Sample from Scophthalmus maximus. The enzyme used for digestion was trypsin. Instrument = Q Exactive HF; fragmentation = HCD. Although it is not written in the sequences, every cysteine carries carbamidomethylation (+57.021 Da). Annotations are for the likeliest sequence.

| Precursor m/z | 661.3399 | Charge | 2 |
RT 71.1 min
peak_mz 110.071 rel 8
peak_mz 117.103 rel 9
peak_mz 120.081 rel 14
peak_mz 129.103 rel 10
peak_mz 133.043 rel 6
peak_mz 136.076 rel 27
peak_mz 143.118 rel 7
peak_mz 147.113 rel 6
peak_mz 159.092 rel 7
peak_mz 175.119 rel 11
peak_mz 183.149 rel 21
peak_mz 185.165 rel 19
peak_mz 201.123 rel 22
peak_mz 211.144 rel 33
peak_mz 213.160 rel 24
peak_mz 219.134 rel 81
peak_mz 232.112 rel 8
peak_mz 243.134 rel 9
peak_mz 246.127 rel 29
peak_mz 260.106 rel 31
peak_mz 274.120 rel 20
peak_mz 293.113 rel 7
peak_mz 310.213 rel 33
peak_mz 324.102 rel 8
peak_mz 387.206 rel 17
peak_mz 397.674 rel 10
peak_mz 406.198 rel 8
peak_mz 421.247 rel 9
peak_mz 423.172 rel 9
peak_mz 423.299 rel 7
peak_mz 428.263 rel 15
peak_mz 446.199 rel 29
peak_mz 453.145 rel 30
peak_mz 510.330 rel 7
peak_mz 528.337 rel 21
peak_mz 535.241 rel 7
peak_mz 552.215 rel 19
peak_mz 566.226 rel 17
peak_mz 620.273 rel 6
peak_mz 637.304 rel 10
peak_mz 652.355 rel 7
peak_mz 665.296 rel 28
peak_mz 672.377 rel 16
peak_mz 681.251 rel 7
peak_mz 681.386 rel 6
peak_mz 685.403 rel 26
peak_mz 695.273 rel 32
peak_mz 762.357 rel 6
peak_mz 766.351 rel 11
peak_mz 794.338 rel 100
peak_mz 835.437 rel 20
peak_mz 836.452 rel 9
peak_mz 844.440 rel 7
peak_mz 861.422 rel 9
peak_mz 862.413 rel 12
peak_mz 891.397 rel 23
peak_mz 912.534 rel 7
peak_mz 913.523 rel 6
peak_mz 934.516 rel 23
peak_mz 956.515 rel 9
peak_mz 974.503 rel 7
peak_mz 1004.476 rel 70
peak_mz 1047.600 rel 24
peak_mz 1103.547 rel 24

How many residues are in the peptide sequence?
It contains 11 residues.

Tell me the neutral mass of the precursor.
It comes to 1320.665 Da, via (m/z − 1.00728) × 2.

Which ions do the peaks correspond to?
219.134 [y2 +LS], 528.337 [y5 +PLV], 260.106 [b2 +VC], 423.172 [b3 +Y], 552.215 [b4 +E], 665.296 [b5 +L], 794.338 [b6 +E], 891.397 [b7 +P], 1004.476 [b8 +L], 1103.547 [b9 +V], 201.123 [y2-H2O], 510.330 [y5-H2O], 232.112 [a2], 637.304 [a5], 183.149 [PL-CO internal], 185.165 [LV-CO internal], 211.144 [PL internal], 213.160 [LV internal], 243.134 [EL internal], 293.113 [YE internal], 310.213 [PLV internal], 324.102 [CY internal], 406.198 [YEL internal], 423.299 [PLVL internal], 453.145 [CYE internal], 535.241 [YELE internal], 566.226 [CYEL internal], 133.043 [immonium C(cam)], 136.076 [immonium Y]

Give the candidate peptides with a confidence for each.
VCYELEPLVLS
Match probability: 0.99

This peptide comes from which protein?
Soluble scavenger receptor cysteine-rich domain-containing protein SSC5D (SMAX5B_008157, A0A2U9CTD0), residues 1487 to 1497; it is shared, with other genes numbering 1.

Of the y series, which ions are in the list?
y2 and y5.